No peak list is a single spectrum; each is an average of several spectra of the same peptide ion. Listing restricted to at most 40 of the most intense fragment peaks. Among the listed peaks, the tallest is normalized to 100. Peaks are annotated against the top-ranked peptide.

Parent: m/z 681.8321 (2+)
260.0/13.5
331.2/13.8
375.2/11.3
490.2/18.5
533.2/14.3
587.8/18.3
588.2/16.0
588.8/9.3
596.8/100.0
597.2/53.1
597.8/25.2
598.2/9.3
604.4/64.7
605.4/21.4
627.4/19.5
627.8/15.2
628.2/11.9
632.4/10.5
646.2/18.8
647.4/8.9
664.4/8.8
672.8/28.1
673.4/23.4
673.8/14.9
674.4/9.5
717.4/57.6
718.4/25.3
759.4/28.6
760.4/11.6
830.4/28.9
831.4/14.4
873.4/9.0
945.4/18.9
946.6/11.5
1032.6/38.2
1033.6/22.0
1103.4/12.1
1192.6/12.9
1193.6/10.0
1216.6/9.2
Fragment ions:
- 260.0: y_2
- 375.2: y_3
- 490.2: y_4
- 604.4: y_5
- 717.4: y_6
- 830.4: y_7
- 945.4: y_8
- 1032.6: y_9
- 1192.6: y_10
- 596.8: y_10++
- 632.4: y_11++
- 331.2: b_3
- 533.2: b_5
- 646.2: b_6
- 759.4: b_7
- 873.4: b_8
- 1103.4: b_10
- 1216.6: b_11
- 672.8: prec-H2O++
- 605.4: y_5 isotope
- 718.4: y_6 isotope
- 760.4: b_7 isotope
- 831.4: y_7 isotope
- 946.6: y_8 isotope
- 1033.6: y_9 isotope
- 1193.6: y_10 isotope
Match: VAC(+57.02)SDLLNDDLK (secure, 99%)
Molecular formula: C56H95N15O22S; Matched intensity: 72%; Bond coverage: 11 of 11

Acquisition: The sample was sourced from Danio rerio. Fragmentation method: CID. The fragment scans are low resolution (about ±0.5 m/z).